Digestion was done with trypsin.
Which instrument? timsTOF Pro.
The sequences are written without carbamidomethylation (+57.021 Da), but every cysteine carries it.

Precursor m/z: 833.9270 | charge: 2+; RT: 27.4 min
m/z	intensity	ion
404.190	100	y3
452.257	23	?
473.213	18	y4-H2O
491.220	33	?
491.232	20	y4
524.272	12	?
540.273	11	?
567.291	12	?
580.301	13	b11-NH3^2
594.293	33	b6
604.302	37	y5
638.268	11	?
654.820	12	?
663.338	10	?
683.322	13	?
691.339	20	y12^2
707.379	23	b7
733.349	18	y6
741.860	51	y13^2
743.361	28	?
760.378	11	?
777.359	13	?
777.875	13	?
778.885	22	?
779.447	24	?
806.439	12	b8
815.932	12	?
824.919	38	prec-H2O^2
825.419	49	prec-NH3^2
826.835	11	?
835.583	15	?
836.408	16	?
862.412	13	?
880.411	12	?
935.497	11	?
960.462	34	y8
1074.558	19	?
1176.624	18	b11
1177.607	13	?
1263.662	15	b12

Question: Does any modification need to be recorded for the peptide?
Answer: No modifications to list.

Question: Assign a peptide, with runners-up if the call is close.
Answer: IATGHNIVQELSPCK (prob. 0.99)

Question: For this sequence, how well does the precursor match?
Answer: We calculate m/z 833.9327, so the error is -6.8 ppm.